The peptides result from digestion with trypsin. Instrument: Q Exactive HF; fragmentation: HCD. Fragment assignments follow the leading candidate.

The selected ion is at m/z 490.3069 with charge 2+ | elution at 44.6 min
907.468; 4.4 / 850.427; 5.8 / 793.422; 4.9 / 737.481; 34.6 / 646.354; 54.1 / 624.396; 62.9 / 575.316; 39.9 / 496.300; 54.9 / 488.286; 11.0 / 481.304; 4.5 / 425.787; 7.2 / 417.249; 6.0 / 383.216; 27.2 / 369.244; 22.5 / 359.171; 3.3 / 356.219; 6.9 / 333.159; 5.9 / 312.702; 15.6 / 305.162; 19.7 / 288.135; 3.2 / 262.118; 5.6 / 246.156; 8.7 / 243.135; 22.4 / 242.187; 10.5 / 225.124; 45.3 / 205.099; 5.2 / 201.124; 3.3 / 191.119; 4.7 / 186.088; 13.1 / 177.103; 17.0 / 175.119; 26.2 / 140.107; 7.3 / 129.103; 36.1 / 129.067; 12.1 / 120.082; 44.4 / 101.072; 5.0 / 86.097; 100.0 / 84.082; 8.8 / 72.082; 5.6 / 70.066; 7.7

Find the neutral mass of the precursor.
Mass (neutral) 978.599 Da, computed as (m/z − 1.00728) × 2.

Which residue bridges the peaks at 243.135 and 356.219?
The step is 113.084; leucine or isoleucine (L/I) has residue mass 113.084 and matches it.

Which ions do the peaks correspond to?
175.119  y1 +R
246.156  y2 +A
383.216  y3 +H
496.300  y4 +I
624.396  y5 +K
312.702  y5^2
737.481  y6 +L
369.244  y6^2
425.787  y7^2 +I
243.135  b2 +[Acetyl]-SI
356.219  b3 +L
225.124  b2-18
481.304  parent-18^2
242.187  internal LK
84.082  immonium K-17
86.097  immonium L/I

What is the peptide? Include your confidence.
  [Acetyl]-SILKIHAR 0.99
Likely interfering peptide: AGGFASALER, 2+, precursor 489.75. Ions: b2 129.067, b3 186.088, b4 333.159, y3 417.249, y4 488.286, y5 575.316, y6 646.354, y7 793.422, y9 907.468